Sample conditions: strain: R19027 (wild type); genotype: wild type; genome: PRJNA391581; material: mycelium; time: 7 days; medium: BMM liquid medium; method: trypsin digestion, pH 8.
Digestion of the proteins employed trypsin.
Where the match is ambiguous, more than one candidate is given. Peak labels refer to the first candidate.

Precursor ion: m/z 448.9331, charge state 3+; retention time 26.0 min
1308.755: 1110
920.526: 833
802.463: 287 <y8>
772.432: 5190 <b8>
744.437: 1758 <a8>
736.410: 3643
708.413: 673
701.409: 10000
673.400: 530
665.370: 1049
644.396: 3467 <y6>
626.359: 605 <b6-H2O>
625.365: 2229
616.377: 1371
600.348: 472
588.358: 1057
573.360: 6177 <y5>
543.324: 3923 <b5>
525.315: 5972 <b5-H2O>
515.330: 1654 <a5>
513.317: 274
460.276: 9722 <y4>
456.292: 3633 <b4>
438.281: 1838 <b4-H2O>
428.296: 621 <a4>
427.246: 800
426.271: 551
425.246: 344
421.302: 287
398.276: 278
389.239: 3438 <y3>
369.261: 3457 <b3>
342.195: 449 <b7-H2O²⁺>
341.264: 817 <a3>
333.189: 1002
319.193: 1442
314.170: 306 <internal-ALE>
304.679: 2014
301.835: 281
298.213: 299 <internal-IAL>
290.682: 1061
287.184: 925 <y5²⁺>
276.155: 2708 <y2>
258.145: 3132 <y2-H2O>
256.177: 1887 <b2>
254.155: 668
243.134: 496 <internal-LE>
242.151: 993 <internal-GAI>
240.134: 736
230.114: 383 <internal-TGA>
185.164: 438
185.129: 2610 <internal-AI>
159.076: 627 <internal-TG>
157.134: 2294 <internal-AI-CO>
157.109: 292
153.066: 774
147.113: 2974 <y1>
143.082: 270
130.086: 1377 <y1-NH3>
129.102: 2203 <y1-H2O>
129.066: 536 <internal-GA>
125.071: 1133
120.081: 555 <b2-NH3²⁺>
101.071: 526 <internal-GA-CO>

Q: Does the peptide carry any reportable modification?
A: No modification to report.

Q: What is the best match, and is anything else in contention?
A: RVISSTGAIALEK
Posterior probability: 99%

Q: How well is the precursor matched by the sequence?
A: m/z (calc) = 448.9330; error = +0.2 ppm.

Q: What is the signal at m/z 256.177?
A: Peak at m/z 256.177, assigned b2: the first 2 residues (RV), charge 1+.

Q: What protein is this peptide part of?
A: Dihydrolipoyl dehydrogenase (SMACR_08297, A0A8S8ZJB7), residues 196 to 208.

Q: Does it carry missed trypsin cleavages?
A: Yes; the enzyme missed 1, after R1.